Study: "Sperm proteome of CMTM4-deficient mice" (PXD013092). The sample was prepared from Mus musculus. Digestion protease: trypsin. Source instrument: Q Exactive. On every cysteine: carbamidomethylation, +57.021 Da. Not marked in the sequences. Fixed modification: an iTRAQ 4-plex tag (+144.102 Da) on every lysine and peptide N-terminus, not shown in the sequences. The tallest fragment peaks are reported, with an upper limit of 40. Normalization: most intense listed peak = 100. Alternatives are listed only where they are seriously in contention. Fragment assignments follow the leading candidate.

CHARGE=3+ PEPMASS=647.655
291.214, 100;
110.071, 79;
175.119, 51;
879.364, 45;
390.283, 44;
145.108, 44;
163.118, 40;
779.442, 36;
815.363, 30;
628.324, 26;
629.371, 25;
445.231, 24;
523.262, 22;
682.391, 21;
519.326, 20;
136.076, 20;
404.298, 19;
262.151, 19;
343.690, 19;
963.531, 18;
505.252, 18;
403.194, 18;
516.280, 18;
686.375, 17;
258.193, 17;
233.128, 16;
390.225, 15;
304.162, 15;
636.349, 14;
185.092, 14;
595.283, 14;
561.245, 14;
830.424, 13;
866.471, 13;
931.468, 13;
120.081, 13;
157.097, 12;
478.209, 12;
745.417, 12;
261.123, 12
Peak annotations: y1 at 291.21, y2 at 390.28, y3 at 519.33, y4 at 682.39, y5 at 779.44, y5++ at 390.23, y6 at 866.47, y7 at 963.53, b3 at 478.21, b7 at 879.36, b4-H2O at 561.25, b7-CH4SO at 815.36, imm(Y) at 136.08, intact tag at 145.11
Leading candidate: M[Oxidation]DATANDVPSPYEVK
Conf.: 99%
Alternative assignments: -
Formula: C78[13C]6H133N19[15N]2O29S | Bond coverage: 9 of 14 | From protein: Protein disulfide-isomerase A3 (Pdia3, P27773) | Position in protein: 434-448 | Protein's organism: Mus musculus | Observed mass: 1939.943 Da